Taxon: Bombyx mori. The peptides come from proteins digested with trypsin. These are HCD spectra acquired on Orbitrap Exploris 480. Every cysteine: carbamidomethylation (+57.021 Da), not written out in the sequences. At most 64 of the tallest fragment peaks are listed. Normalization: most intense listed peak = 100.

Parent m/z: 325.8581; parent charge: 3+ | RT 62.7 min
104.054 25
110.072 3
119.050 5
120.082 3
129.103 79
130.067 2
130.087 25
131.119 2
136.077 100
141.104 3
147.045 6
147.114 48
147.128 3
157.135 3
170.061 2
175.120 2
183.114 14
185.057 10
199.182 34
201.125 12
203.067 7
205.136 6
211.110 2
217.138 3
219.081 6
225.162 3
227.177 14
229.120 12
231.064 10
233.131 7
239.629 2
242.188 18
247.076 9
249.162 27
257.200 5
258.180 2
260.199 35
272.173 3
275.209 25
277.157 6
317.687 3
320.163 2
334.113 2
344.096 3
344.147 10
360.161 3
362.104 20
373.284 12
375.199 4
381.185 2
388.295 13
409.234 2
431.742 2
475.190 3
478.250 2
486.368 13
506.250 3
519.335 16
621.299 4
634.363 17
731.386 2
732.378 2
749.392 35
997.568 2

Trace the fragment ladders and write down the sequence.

Taking the precursor at m/z 325.8581 with its charge of 3+, we get a neutral mass of 974.552 Da.

y series, read from the C-terminus, starting from water plus a proton (19.018):
y1 147.114: +128.096 = K
y2 275.209: +128.095 = K
y3 388.295: +113.086 = L/I
y4 519.335: +131.040 = M
y5 634.363: +115.028 = D
y6 749.392: +115.029 = D
Step from the last y ion to MH+: 226.17 = a gap consistent with L/I + L/I

The steps fix [226.17 Da]DDMLKK, where a mass stands for residues that they leave open. L stands for leucine or isoleucine, which have the same mass.

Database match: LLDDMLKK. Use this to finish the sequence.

LL accounts for the 226.17 gap (calc. 226.168).
Peptide mass: 974.547 Da (calculated).

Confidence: high, 99%
Ion assignments: imm. M (104.054), y1-H2O (129.103), y1-NH3 (130.087), y1 (147.114), a2 (199.182), b2 (227.177), y2-H2O (257.200), y2-NH3 (258.180), y2 (275.209), y5++ (317.687), internal LDD (344.147), internal DML (360.161), internal DDM (362.104), y6++ (375.199), y3 (388.295), y7++ (431.742), internal LDDM (475.190), y4 (519.335), y5 (634.363), y6-H2O (731.386), y6 (749.392)